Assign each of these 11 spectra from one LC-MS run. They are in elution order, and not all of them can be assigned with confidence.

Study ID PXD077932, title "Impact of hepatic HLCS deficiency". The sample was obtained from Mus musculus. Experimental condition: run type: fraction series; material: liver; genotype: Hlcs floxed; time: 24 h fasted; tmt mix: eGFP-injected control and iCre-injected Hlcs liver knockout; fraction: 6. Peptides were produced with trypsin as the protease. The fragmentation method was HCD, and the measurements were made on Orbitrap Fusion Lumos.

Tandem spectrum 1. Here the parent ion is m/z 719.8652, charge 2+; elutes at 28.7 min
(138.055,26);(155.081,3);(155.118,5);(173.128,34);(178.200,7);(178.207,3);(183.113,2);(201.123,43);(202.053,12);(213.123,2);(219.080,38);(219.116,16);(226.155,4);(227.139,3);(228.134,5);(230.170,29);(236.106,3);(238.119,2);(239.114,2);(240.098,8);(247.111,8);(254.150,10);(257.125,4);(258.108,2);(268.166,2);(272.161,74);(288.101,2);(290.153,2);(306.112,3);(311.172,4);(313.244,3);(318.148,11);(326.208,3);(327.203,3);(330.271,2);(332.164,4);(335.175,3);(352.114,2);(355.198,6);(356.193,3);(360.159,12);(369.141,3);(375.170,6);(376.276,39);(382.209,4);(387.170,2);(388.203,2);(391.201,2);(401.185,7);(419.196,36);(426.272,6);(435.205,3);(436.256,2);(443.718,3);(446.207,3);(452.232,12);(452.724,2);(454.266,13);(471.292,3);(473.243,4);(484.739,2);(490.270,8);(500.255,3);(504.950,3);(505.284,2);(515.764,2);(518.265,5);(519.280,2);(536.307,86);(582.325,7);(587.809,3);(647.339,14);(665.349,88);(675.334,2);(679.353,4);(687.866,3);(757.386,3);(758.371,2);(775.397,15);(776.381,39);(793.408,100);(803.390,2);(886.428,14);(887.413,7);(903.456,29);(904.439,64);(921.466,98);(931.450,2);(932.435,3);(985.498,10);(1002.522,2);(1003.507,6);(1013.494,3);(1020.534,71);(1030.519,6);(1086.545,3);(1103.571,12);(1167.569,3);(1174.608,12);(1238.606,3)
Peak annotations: 376.276 [y1 +K(tmt)] | 536.307 [y2 +C(cam)] | 665.349 [y3 +E] | 793.408 [y4 +Q] | 921.466 [y5 +Q] | 1020.534 [y6 +V] | 1167.569 [y7 +M(ox)] | 1238.606 [y8 +A] | 201.123 [b2 +SL] | 272.161 [b3 +A] | 419.196 [b4 +M(ox)] | 518.265 [b5 +V] | 519.280 [y2-NH3] | 647.339 [y3-H2O] | 775.397 [y4-H2O] | 776.381 [y4-NH3] | 903.456 [y5-H2O] | 904.439 [y5-NH3] | 452.232 [y5-H2O++] | 452.724 [y5-NH3++] | 1002.522 [y6-H2O] | 1003.507 [y6-NH3] | 1103.571 [y7-CH4SO] | 1174.608 [y8-CH4SO] | 183.113 [b2-H2O] | 254.150 [b3-H2O] | 355.198 [b4-CH4SO] | 401.185 [b4-H2O] | 454.266 [b5-CH4SO] | 500.255 [b5-H2O] | 582.325 [b6-CH4SO] | 173.128 [a2] | 391.201 [a4] | 490.270 [a5] | 687.866 [parent-CH4SO++] | 219.080 [internal-AM(ox)] | 219.116 [internal-M(ox)V-CO] | 228.134 [internal-VQ] | 240.098 [internal-QE-H2O] | 247.111 [internal-M(ox)V] | 257.125 [internal-QQ] | 258.108 [internal-QE] | 318.148 [internal-AM(ox)V] | 332.164 [internal-LAM(ox)] | 356.193 [internal-VQQ] | 375.170 [internal-M(ox)VQ] | 446.207 [internal-AM(ox)VQ] | 230.170 [whole tag]
Possible peptides:
1) SLAM(ox)VQQEC(cam)K(tmt) (confidence 99%)
Formula: C56[13C]4H104N15[15N]O20S2
Calculated mass: 1437.7159 Da
Share of listed intensity explained: 83%
Bond coverage: 8 of 9
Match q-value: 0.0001

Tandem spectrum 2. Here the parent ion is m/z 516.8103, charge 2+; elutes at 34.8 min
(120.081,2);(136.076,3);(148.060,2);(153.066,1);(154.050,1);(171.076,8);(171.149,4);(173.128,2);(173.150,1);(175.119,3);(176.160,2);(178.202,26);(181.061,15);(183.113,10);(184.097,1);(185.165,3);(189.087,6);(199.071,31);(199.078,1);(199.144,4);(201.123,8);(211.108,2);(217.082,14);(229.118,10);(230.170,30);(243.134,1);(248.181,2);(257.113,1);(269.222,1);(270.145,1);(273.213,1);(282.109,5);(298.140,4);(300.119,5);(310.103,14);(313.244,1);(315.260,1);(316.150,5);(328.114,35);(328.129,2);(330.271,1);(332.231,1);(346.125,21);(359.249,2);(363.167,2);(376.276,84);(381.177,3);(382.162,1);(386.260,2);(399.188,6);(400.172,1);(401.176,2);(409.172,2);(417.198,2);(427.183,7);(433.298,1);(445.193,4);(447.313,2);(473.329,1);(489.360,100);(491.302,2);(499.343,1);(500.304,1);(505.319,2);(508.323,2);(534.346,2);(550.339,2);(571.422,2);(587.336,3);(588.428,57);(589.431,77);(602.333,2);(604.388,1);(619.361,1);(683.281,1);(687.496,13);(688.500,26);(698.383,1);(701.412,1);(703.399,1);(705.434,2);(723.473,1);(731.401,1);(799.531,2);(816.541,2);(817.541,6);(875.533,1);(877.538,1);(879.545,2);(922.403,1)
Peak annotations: 376.276 [y1 +K(tmt)] | 489.360 [y2 +L] | 588.428 [y3 +V] | 687.496 [y4 +V] | 816.541 [y5 +E] | 217.082 [b2 +ES] | 346.125 [b3 +E] | 445.193 [b4 +V] | 359.249 [y1-NH3] | 199.071 [b2-H2O] | 328.114 [b3-H2O] | 427.183 [b4-H2O] | 189.087 [a2] | 417.198 [a4] | 171.149 [internal-VV-CO] | 199.144 [internal-VV] | 201.123 [internal-EV-CO] | 211.108 [internal-EV-H2O] | 229.118 [internal-EV] | 298.140 [internal-SEV-H2O] | 316.150 [internal-SEV] | 230.170 [whole tag]
Possible peptides:
1) ESEVVLK(tmt) (confidence 98%)
Formula: C43[13C]4H82N9[15N]O15
Calculated mass: 1031.6066 Da
Share of listed intensity explained: 61%
Bond coverage: 5 of 6
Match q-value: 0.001

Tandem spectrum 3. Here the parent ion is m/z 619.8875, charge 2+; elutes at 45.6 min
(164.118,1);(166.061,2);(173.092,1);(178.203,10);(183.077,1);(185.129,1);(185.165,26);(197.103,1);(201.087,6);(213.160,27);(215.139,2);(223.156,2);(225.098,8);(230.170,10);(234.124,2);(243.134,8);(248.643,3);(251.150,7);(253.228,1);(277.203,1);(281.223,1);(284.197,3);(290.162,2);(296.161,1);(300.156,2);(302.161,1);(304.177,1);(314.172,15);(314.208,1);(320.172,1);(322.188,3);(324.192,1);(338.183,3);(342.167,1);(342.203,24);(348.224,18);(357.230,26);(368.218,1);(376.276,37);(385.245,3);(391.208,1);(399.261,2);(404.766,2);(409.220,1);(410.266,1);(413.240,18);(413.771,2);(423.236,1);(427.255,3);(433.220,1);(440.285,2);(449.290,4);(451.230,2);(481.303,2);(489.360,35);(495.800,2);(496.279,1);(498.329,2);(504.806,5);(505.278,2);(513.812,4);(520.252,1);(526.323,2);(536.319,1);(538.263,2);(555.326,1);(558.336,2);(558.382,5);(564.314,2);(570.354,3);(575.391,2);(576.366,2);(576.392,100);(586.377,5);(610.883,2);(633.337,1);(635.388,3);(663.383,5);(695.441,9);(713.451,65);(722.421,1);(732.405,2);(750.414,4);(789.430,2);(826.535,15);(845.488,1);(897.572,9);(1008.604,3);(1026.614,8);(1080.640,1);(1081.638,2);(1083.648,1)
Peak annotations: 376.276 [y1 +K(tmt)] | 489.360 [y2 +L] | 576.392 [y3 +S] | 713.451 [y4 +H] | 357.230 [y4++] | 215.139 [b2 +LT] | 526.323 [b5 +LTP] | 663.383 [b6 +H] | 750.414 [b7 +S] | 558.382 [y3-H2O] | 695.441 [y4-H2O] | 348.224 [y4-H2O++] | 732.405 [b7-H2O] | 845.488 [b8-H2O] | 498.329 [a5] | 635.388 [a6] | 722.421 [a7] | 610.883 [parent-H2O++] | 197.103 [internal-HS-CO] | 225.098 [internal-HS] | 320.172 [internal-HSL-H2O] | 338.183 [internal-HSL] | 413.240 [internal-TLTP] | 230.170 [whole tag]
Possible peptides:
1) LTLTPHSLK(tmt) (confidence 95%)
Formula: C54[13C]4H100N13[15N]O15
Calculated mass: 1237.7597 Da
Share of listed intensity explained: 58%
Bond coverage: 5 of 8
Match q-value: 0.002

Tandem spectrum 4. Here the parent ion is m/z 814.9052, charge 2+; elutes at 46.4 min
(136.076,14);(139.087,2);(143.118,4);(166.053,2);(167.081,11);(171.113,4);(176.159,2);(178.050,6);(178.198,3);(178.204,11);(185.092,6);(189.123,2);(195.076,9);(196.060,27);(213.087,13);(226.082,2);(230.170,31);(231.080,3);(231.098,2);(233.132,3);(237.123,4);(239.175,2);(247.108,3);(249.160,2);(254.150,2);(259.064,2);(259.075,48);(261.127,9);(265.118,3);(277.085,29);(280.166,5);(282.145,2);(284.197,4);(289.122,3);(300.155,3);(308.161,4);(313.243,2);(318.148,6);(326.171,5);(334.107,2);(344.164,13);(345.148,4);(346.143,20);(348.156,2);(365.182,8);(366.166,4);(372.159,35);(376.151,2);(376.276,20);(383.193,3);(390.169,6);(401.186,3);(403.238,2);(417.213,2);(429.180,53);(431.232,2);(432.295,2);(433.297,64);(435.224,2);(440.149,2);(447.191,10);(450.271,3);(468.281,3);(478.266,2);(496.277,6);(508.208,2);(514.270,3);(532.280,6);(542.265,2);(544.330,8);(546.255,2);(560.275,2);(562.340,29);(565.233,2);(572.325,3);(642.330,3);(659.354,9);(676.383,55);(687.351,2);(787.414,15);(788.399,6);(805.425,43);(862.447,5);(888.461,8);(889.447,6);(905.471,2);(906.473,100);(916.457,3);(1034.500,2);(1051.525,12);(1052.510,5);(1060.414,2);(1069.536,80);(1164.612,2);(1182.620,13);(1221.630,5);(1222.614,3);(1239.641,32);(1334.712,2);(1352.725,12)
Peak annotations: 376.276 [y1 +K(tmt)] | 433.297 [y2 +G] | 562.340 [y3 +E] | 676.383 [y4 +N] | 805.425 [y5 +E] | 906.473 [y6 +T] | 1069.536 [y7 +Y] | 1182.620 [y8 +L] | 1239.641 [y9 +G] | 1352.725 [y10 +L] | 277.085 [b2 +EM(ox)] | 390.169 [b3 +L] | 447.191 [b4 +G] | 560.275 [b5 +L] | 544.330 [y3-H2O] | 659.354 [y4-NH3] | 787.414 [y5-H2O] | 788.399 [y5-NH3] | 888.461 [y6-H2O] | 889.447 [y6-NH3] | 1051.525 [y7-H2O] | 1052.510 [y7-NH3] | 1164.612 [y8-H2O] | 1221.630 [y9-H2O] | 1222.614 [y9-NH3] | 1334.712 [y10-H2O] | 213.087 [b2-CH4SO] | 259.075 [b2-H2O] | 326.171 [b3-CH4SO] | 372.159 [b3-H2O] | 383.193 [b4-CH4SO] | 429.180 [b4-H2O] | 496.277 [b5-CH4SO] | 542.265 [b5-H2O] | 532.280 [a5] | 143.118 [internal-LG-CO] | 171.113 [internal-LG] | 231.098 [internal-TE] | 233.132 [internal-M(ox)L-CO] | 237.123 [internal-YT-CO] | 247.108 [internal-YT-H2O] | 261.127 [internal-M(ox)L] | 265.118 [internal-YT] | 284.197 [internal-LGL] | 318.148 [internal-M(ox)LG] | 431.232 [internal-M(ox)LGL] | 435.224 [internal-GLYT] | 508.208 [internal-YTEN] | 136.076 [immonium Y] | 230.170 [whole tag]
Possible peptides:
1) EM(ox)LGLYTENEGK(tmt) (confidence 99%)
Formula: C67[13C]4H114N15[15N]O25S
Calculated mass: 1627.7966 Da
Share of listed intensity explained: 80%
Bond coverage: 10 of 11
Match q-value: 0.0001

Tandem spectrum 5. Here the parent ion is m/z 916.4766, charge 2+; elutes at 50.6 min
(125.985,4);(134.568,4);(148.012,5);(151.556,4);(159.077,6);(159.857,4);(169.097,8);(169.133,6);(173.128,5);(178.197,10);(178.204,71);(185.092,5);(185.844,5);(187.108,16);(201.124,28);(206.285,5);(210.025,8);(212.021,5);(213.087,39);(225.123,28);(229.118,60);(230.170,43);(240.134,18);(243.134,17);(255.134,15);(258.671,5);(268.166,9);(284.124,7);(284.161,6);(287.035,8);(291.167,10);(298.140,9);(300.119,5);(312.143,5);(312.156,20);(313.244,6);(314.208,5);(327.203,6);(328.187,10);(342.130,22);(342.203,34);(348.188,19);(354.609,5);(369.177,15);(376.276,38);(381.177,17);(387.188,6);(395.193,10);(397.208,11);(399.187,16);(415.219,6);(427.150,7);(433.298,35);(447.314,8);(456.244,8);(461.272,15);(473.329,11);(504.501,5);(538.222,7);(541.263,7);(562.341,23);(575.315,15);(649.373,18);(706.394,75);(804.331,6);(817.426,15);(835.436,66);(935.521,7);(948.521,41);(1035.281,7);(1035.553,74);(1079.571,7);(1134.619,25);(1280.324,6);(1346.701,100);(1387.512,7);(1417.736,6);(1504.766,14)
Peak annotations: 376.276 [y1 +K(tmt)] | 433.298 [y2 +G] | 562.341 [y3 +E] | 649.373 [y4 +S] | 706.394 [y5 +G] | 835.436 [y6 +E] | 948.521 [y7 +I] | 1035.553 [y8 +S] | 1134.619 [y9 +V] | 1346.701 [y11 +PD] | 1417.736 [y12 +A] | 1504.766 [y13 +S] | 229.118 [b2 +VE] | 328.187 [b3 +V] | 415.219 [b4 +S] | 817.426 [y6-H2O] | 397.208 [b4-H2O] | 201.124 [a2] | 159.077 [internal-SA] | 169.097 [internal-AP] | 185.092 [internal-PD-CO] | 187.108 [internal-VS] | 213.087 [internal-PD] | 225.123 [internal-IE-H2O] | 243.134 [internal-IE] | 284.124 [internal-APD] | 312.156 [internal-PDV] | 387.188 [internal-EVSA] | 399.187 [internal-PDVS] | 230.170 [whole tag]
Possible peptides:
1) VEVSAPDVSIEGSEGK(tmt) (confidence 99%)
Formula: C75[13C]4H131N18[15N]O30
Calculated mass: 1830.9414 Da
Share of listed intensity explained: 64%
Bond coverage: 13 of 15
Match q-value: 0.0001

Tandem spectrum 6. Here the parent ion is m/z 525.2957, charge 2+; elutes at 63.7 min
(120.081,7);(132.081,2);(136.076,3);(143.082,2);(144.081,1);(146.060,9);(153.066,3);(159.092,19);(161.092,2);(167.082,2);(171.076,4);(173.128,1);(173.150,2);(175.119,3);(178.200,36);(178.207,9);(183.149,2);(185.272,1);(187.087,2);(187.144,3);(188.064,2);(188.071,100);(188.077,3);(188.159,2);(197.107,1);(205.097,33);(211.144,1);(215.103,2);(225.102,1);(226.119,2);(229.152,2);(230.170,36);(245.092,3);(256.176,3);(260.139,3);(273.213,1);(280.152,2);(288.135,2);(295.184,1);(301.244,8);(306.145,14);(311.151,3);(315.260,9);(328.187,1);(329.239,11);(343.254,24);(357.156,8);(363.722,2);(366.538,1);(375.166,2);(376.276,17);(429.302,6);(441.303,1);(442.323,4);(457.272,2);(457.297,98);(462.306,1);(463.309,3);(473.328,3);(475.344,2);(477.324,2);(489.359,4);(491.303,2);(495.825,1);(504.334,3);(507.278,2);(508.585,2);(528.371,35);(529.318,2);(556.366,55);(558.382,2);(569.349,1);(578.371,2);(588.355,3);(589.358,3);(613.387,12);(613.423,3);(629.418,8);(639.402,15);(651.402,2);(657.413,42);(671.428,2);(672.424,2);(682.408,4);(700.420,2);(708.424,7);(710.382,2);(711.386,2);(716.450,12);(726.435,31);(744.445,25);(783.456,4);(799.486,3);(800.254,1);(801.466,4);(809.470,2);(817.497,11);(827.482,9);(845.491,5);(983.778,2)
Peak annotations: 205.097 [y1 +W] | 306.145 [y2 +T] | 343.254 [b1 +(tmt)-L] | 457.297 [b2 +N] | 556.366 [b3 +V] | 657.413 [b4 +T] | 744.445 [b5 +S] | 845.491 [b6 +T] | 187.087 [y1-H2O] | 288.135 [y2-H2O] | 375.166 [y3-H2O] | 639.402 [b4-H2O] | 726.435 [b5-H2O] | 827.482 [b6-H2O] | 315.260 [a1] | 429.302 [a2] | 528.371 [a3] | 629.418 [a4] | 716.450 [a5] | 817.497 [a6] | 159.092 [immonium W] | 230.170 [whole tag]
Possible peptides:
1) (tmt)-LNVTSTW (confidence 99%)
Formula: C45[13C]4H77N10[15N]O14
Calculated mass: 1048.5756 Da
Share of listed intensity explained: 57%
Bond coverage: 6 of 6
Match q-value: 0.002
Cleavage: one end was not made by the enzyme

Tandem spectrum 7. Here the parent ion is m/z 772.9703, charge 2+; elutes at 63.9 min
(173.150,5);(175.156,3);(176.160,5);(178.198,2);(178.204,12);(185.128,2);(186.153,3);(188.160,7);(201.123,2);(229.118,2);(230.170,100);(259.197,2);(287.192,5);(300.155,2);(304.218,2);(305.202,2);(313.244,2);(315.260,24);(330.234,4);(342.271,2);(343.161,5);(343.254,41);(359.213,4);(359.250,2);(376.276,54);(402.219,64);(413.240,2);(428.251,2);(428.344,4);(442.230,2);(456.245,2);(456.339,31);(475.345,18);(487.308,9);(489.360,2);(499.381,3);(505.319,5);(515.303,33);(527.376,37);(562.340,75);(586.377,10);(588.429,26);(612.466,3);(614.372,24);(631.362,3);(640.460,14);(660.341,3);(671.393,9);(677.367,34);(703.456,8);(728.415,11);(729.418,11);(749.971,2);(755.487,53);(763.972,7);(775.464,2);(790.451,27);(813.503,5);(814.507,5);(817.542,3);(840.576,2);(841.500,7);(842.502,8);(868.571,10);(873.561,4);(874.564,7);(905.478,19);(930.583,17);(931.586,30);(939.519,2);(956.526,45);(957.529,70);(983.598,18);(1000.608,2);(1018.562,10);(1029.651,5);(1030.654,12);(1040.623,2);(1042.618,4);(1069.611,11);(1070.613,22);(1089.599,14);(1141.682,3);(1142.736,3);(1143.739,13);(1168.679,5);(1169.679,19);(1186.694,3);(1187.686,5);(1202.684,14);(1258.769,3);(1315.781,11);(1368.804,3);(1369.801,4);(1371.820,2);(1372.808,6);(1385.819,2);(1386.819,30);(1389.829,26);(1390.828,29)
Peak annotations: 376.276 [y1 +K(tmt)] | 505.319 [y2 +E] | 562.340 [y3 +G] | 677.367 [y4 +N(deam)] | 790.451 [y5 +I] | 905.478 [y6 +D] | 1018.562 [y7 +I] | 1089.599 [y8 +A] | 1202.684 [y9 +I] | 343.254 [b1 +(tmt)-I] | 456.339 [b2 +I] | 527.376 [b3 +A] | 640.460 [b4 +I] | 755.487 [b5 +D] | 868.571 [b6 +I] | 983.598 [b7 +N(deam)] | 1040.623 [b8 +G] | 359.250 [y1-NH3] | 487.308 [y2-H2O] | 660.341 [y4-NH3] | 315.260 [a1] | 428.344 [a2] | 499.381 [a3] | 612.466 [a4] | 840.576 [a6] | 300.155 [internal-AID] | 413.240 [internal-IAID] | 230.170 [whole tag]
Possible peptides:
1) (tmt)-IIAIDIN(deam)GEK(tmt) (confidence 99%)
Formula: C64[13C]8H123N13[15N]2O21
Calculated mass: 1543.9227 Da
Share of listed intensity explained: 45%
Bond coverage: 9 of 9
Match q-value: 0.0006

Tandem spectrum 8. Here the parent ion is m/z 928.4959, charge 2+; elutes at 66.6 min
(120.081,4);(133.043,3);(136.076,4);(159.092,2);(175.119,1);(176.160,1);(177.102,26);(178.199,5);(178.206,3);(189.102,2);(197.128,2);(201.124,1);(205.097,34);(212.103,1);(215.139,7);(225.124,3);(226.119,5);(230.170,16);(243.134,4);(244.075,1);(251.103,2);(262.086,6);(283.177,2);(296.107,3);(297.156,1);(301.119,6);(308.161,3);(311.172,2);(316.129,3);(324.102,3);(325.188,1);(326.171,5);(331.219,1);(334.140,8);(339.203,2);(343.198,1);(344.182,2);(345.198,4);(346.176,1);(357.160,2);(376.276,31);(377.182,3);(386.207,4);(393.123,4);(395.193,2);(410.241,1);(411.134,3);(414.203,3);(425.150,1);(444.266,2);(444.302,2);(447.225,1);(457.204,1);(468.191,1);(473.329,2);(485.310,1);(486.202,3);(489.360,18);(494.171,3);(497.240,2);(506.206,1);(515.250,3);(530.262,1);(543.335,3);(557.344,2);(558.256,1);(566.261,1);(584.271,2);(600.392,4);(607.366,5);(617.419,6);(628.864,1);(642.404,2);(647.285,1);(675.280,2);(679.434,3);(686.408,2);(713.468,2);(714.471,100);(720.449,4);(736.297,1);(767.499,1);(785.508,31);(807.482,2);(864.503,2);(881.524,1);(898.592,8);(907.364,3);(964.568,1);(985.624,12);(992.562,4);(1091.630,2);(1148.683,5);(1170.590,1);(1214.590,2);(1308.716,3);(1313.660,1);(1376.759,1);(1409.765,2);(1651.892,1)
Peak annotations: 376.276 [y1 +K(tmt)] | 686.408 [y3 +FY] | 1214.590 [y7] | 1313.660 [y8 +V] | 345.198 [b1 +(tmt)-D] | 444.266 [b2 +V] | 543.335 [b3 +V] | 642.404 [b4 +V] | 1170.590 [b8] | 120.081 [immonium F] | 136.076 [immonium Y] | 230.170 [whole tag]
Possible peptides:
1) (tmt)-DVVVSYYN(deam)FYK(tmt) (confidence 35%)
2) anything else (confidence 65%)

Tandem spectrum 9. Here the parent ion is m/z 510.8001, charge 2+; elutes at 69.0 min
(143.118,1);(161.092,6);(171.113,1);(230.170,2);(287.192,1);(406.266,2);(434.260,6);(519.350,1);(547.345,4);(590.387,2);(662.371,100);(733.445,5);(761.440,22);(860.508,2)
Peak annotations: 161.092 [y2 +AA] | 287.192 [b1 +(tmt)-G] | 434.260 [b2 +F] | 547.345 [b3 +L] | 662.371 [b4 +D] | 761.440 [b5 +V] | 860.508 [b6 +V] | 406.266 [a2] | 519.350 [a3] | 733.445 [a5] | 143.118 [internal-VA-CO] | 171.113 [internal-VA] | 230.170 [whole tag]
Possible peptides:
1) (tmt)-GFLDVVAA (confidence 99%)
Formula: C45[13C]4H78N9[15N]O13
Calculated mass: 1019.5854 Da
Share of listed intensity explained: 99%
Bond coverage: 6 of 7
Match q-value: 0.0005
Cleavage: one end was not made by the enzyme

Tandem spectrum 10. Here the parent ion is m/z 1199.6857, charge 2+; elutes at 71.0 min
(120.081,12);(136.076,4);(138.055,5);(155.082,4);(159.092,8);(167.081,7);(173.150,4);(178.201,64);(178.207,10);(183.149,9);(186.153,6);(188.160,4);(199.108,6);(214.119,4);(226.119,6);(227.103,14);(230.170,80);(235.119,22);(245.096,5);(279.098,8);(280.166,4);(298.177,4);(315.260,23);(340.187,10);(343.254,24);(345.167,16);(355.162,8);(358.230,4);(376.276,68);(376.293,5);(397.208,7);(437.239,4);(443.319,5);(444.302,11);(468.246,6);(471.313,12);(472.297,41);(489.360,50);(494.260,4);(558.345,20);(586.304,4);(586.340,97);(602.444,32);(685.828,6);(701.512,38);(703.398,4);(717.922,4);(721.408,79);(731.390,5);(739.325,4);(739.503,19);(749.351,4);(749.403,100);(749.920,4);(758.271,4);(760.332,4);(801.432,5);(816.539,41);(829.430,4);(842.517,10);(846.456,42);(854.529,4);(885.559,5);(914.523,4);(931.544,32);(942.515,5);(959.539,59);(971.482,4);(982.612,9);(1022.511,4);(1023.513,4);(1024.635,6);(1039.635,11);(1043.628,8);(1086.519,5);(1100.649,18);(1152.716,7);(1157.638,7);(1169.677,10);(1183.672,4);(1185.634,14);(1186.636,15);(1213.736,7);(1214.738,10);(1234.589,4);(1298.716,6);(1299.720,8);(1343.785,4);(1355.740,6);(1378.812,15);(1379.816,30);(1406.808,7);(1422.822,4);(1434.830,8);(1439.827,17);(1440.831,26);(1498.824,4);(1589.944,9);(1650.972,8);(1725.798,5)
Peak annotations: 376.276 [y1 +K(tmt)] | 489.360 [y2 +L] | 602.444 [y3 +L] | 701.512 [y4 +V] | 816.539 [y5 +D] | 1043.628 [y7 +P(ox)N] | 1100.649 [y8 +G] | 1213.736 [y9 +L] | 1439.827 [y11 +PE] | 343.254 [b1 +(tmt)-L] | 472.297 [b2 +E] | 586.340 [b3 +N] | 749.403 [b4 +Y] | 846.456 [b5 +P] | 959.539 [b6 +I] | 1185.634 [b8 +PE] | 1298.716 [b9 +L] | 1355.740 [b10 +G] | 731.390 [b4-H2O] | 829.430 [b5-NH3] | 942.515 [b6-NH3] | 315.260 [a1] | 444.302 [a2] | 558.345 [a3] | 721.408 [a4] | 931.544 [a6] | 1157.638 [a8] | 199.108 [internal-PE-CO] | 227.103 [internal-PE] | 340.187 [internal-IPE] | 397.208 [internal-PELG] | 437.239 [internal-PIPE] | 136.076 [immonium Y] | 230.170 [whole tag] | 1186.636 [b8 13C] | 1214.738 [y9 13C] | 1299.720 [b9 13C] | 1440.831 [y11 13C]
Possible peptides:
1) (tmt)-LENYPIPELGP(ox)NDVLLK(tmt) (confidence 75%)
2) anything else (confidence 25%)

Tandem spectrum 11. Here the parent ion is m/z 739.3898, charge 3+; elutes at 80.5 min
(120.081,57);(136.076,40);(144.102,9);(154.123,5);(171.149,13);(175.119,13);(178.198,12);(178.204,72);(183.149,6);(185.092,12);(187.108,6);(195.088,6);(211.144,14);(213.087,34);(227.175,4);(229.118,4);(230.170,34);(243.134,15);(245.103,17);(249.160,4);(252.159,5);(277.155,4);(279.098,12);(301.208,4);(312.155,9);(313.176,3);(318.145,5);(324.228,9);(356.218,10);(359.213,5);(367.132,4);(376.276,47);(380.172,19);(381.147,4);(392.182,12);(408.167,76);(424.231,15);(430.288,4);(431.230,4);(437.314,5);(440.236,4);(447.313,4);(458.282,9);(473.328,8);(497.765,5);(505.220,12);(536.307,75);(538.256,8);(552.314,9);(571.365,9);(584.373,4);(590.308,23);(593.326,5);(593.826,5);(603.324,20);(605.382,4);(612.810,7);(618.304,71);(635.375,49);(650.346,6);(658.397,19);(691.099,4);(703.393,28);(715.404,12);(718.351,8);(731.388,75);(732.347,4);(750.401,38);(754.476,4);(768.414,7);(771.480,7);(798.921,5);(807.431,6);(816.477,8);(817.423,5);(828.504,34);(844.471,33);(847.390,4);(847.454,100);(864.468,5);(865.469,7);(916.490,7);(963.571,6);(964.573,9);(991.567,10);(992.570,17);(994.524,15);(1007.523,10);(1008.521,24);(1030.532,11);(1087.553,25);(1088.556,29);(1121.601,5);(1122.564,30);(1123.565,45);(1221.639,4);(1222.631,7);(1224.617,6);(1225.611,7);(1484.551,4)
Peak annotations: 175.119 [y1 +R] | 603.324 [y4 +LWE] | 718.351 [y5 +D] | 817.423 [y6 +V] | 916.490 [y7 +V] | 1030.532 [y8 +N] | 1087.553 [y9 +G] | 1224.617 [y10 +H] | 612.810 [y10++] | 359.213 [b1 +(tmt)-E] | 458.282 [b2 +V] | 571.365 [b3 +L] | 658.397 [b4 +S] | 771.480 [b5 +L] | 828.504 [b6 +G] | 991.567 [b7 +Y] | 593.326 [b9++ +HG] | 650.346 [b10++ +N] | 430.288 [a2] | 963.571 [a7] | 136.076 [immonium Y] | 230.170 [whole tag] | 593.826 [b9++ 13C] | 964.573 [a7 13C] | 992.570 [b7 13C] | 1088.556 [y9 13C] | 1225.611 [y10 13C]
Possible peptides:
1) (tmt)-EVLSLGYHGNVVDLWER via the M+1 peak (confidence 85%)
2) anything else (confidence 15%)
Formula: C98[13C]4H156N25[15N]O29
Calculated mass: 2214.1636 Da
Share of listed intensity explained: 21%
Bond coverage: 14 of 16